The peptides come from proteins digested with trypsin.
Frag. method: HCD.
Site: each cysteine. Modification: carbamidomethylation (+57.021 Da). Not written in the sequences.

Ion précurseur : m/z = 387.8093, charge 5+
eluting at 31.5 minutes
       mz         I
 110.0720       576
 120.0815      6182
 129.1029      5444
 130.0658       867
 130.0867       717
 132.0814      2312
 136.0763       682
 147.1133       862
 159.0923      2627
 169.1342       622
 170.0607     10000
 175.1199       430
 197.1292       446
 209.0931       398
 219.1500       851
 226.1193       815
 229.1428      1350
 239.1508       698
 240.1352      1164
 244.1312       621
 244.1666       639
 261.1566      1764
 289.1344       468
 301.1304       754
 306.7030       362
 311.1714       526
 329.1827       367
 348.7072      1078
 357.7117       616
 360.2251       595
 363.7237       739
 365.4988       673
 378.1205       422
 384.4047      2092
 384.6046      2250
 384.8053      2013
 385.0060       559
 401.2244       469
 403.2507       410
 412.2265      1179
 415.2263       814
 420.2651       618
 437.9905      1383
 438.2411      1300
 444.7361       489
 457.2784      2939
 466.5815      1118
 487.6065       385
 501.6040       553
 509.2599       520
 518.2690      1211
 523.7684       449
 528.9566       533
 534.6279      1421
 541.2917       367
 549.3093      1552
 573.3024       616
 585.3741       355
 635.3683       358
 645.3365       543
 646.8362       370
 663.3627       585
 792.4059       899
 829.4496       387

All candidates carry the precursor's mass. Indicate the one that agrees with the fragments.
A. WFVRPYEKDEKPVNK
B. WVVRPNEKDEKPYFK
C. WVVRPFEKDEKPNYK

A, namely WFVRPYEKDEKPVNK.

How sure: 0.99
Peak identities: y(1) 147.1133 | y(2) 261.1566 | y(3) 360.2251 | y(4) 457.2784 | y(4)^2 229.1428 | y(5) 585.3741 | y(6)^2 357.7117 | y(7) 829.4496 | y(7)^2 415.2263 | y(12)^3 501.6040 | y(13)^3 534.6279 | y(1)-18 129.1029 | y(1)-17 130.0867 | y(2)-17 244.1312 | y(6)-18^2 348.7072 | prec-17^5 384.4047 | int(PVN) 311.1714 | imm(F) 120.0815 | imm(Y) 136.0763 | imm(W) 159.0923 | prec-17^5 isotope 384.6046 | prec-17^5 2nd isotope 384.8053 | prec-17^5 3rd isotope 385.0060